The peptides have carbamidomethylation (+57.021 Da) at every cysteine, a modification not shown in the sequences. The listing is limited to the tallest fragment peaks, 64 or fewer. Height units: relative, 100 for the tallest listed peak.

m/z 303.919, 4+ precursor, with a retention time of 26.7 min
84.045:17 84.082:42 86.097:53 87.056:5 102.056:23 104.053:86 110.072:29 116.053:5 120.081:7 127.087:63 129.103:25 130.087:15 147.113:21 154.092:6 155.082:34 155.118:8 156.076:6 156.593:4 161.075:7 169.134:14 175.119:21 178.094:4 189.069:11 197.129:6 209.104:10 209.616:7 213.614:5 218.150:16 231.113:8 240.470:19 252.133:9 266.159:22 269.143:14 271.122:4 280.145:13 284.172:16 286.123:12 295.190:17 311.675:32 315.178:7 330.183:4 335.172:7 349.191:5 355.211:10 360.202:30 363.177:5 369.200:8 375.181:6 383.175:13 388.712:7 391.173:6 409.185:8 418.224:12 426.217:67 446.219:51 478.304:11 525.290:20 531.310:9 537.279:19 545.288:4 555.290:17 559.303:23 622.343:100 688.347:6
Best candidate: VMRSALEAAHK - 0.99
Modified residues: none | Chemical formula: C51H89N17O15S | Theoretical neutral mass: 1211.6445 Da | Matched intensity: 41% | Cleavages seen: 5 of 10 | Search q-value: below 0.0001 | From protein: Alcohol dehydrogenase class-3 (Adh5, P28474) | Order not shown by the fragments: V1-A5, E7-A8
Marked peaks: imm(M) at 104.05, imm(L/I) at 86.10, internal-MRSA at 446.22, imm(K-NH3) at 84.08, imm(H) at 110.07, y1-H2O at 129.10, imm(E) at 102.06, y2-H2O at 266.16, y1 at 147.11, y5-H2O at 537.28, imm(E-H2O) at 84.05, y5 at 555.29, y2 at 284.17, y1-NH3 at 130.09, y5-H2O++ at 269.14, y3 at 355.21, internal-EAAH at 409.19, internal-RSA at 315.18, internal-MRS at 375.18, b5 at 545.29

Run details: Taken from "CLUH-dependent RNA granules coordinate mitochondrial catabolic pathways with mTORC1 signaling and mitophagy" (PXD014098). The sample derives from Mus musculus. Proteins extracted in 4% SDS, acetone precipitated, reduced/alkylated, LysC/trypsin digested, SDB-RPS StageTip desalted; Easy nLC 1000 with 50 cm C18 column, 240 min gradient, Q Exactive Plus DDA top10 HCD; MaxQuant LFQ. Sample details: material: primary hepatocytes; genotype: liver-specific Cluh knockout. Peptides were produced with trypsin as the protease. How were the ions fragmented? By HCD.